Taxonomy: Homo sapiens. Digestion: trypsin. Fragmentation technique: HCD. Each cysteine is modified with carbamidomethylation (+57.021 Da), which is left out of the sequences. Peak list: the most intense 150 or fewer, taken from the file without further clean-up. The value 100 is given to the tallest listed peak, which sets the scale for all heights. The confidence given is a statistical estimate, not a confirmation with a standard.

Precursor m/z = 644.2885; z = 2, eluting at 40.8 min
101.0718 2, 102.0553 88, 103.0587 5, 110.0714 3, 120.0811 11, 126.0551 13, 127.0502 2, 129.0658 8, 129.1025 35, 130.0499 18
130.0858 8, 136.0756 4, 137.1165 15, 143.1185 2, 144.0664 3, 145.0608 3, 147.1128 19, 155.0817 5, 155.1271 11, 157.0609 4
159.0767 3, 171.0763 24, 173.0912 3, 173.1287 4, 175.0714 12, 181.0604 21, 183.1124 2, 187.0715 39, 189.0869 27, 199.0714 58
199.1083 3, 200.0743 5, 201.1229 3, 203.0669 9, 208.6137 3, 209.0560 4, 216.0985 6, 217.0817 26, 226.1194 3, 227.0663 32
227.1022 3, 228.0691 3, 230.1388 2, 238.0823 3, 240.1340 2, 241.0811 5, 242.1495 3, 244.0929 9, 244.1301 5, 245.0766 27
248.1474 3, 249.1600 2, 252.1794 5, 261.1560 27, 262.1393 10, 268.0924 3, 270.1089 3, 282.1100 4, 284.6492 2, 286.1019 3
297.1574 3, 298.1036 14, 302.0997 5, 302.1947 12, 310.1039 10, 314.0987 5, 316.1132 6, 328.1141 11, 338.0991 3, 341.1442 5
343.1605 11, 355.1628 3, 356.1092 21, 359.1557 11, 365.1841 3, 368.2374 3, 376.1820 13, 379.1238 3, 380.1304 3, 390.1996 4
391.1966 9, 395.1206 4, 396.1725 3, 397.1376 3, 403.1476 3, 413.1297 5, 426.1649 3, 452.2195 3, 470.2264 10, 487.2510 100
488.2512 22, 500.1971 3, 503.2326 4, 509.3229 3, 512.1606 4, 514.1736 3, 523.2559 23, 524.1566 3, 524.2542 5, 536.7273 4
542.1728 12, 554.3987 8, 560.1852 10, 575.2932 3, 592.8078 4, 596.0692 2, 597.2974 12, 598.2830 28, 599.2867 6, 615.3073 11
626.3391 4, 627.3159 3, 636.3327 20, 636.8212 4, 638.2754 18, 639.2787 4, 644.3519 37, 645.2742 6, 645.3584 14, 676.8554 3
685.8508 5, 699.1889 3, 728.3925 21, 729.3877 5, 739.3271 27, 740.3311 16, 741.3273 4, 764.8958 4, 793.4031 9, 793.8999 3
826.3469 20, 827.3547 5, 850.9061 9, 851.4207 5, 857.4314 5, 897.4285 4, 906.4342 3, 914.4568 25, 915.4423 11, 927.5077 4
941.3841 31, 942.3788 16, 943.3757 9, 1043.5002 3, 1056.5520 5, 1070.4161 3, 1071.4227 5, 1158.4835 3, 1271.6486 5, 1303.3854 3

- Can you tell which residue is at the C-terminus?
  Lysine (K)

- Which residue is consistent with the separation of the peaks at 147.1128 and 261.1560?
  Peak-to-peak difference 114.0432; matches asparagine (N), residue mass 114.0429.

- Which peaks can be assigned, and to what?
  101.0718 Imm-Q
102.0553 a1
103.0587 a1+i
129.1025 y1-H2O
130.0858 y1-NH3
147.1128 y1
217.0817 a2
227.0663 b2-H2O
228.0691 b2-H2O+i
244.1301 y2-NH3
245.0766 b2
261.1560 y2
298.1036 int(EGE-H2O)
302.0997 int(DEG)
316.1132 int(EGE)
341.1442 int(PEN)
355.1628 int(QPE)
356.1092 b3-H2O
390.1996 y3
413.1297 b4-H2O
470.2264 y4-NH3
487.2510 y4
488.2512 y4+i
542.1728 b5-H2O
560.1852 b5
597.2974 y5-H2O
598.2830 y5-NH3
599.2867 y5-NH3+i
615.3073 y5
728.3925 y6
857.4314 y7
897.4285 y8-NH3
914.4568 y8
1043.5002 y9

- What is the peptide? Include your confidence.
  EDEGEIQPENK
P(correct): 99%

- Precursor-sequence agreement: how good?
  -0.1 ppm, based on a calculated m/z of 644.2886.

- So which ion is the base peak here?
  m/z 487.2510, ion y4, the last 4 residues (PENK), charge 1+.

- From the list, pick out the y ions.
  y1, y2, y3, y4, y5, y6, y7, y8 and y9.

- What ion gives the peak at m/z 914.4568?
  mz=914.4568; ion=y8; description=the last 8 residues (GEIQPENK), charge 1+